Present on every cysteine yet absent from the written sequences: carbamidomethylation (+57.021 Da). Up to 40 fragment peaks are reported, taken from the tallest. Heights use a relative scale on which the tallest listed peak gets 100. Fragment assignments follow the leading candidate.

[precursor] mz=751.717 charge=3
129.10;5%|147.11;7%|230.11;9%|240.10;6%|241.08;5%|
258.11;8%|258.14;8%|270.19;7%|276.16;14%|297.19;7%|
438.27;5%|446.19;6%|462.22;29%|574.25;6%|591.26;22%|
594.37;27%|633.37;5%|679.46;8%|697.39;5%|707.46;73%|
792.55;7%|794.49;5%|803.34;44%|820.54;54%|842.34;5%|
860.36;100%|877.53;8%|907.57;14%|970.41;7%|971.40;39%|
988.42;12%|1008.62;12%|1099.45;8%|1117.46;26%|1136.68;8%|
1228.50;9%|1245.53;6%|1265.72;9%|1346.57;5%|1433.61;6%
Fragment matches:
y1	147.11
y2	276.16
y4	462.22
y5	591.26
y7	803.34
y8	860.36
y9	988.42
y10	1117.46
y11	1245.53
y12	1346.57
y13	1433.61
b2	270.19
b6	594.37
b7	707.46
b8	820.54
b9	907.57
b10	1008.62
b11	1136.68
b12	1265.72
b12++	633.37
b13++	697.39
y1-H2O	129.10
y2-H2O	258.14
y9-H2O	970.41
y9-NH3	971.40
y10-H2O	1099.45
y11-NH3	1228.50
a7	679.46
a8	792.55
internal TQ	230.11
internal QE-H2O	240.10
internal QE	258.11
internal STQE	446.19
Candidate: LRGPGLIISTQEQGPDEGEEK
Probability correct: 99%
Modifications: none
Calculated mass: 2252.1285 Da
Intensity explained: 94%
Cleavages seen: 14 of 20
Protein's organism: Homo sapiens
Measured neutral mass: 2252.129 Da
Order not shown by the fragments: L1-R2, G3-L6, P15-D16, G18-E19

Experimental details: The biological material was derived from Homo sapiens. Fragmentation technique: HCD.